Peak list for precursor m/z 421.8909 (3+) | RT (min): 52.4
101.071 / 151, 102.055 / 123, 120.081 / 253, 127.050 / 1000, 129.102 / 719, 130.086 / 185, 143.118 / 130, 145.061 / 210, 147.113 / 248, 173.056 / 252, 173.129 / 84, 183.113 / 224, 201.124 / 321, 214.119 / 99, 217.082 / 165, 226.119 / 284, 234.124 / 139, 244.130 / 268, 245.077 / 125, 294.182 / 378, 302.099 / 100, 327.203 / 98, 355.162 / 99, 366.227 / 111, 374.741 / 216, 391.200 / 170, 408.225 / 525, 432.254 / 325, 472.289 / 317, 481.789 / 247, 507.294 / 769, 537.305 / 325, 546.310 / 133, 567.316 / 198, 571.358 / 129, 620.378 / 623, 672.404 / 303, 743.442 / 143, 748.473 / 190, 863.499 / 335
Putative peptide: GDEVDKIVNFK [0.99]
Mass error: +0.2 ppm
Explained intensity: 67%
Bonds covered: 9 of 10
Explained peaks: 507.29 is y4; 129.10 is y1-H2O; 620.38 is y5; 408.23 is y3; 294.18 is y2; 863.50 is y7; 432.25 is y7^2+; 537.31 is y9-H2O^2+; 244.13 is int. DK; 120.08 is immonium F; 173.06 is b2; 147.11 is y1; 481.79 is y8^2+; 374.74 is y6^2+; 145.06 is a2; 748.47 is y6; 130.09 is y1-NH3; 391.20 is y3-NH3; 217.08 is int. DE-CO; 546.31 is y9^2+; 245.08 is int. DE; 102.06 is immonium E; 366.23 is y6-NH3^2+; 302.10 is b3; 214.12 is int. VN; 327.20 is int. IVN

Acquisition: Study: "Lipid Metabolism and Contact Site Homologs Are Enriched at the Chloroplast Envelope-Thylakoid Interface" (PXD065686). Source species: Lathyrus oleraceus. Sample conditions: material: chloroplast membrane fraction; extract: sucrose gradient membrane fraction, in-gel tryptic digest. Proteins were proteolysed with trypsin. MS instrument: Orbitrap Eclipse.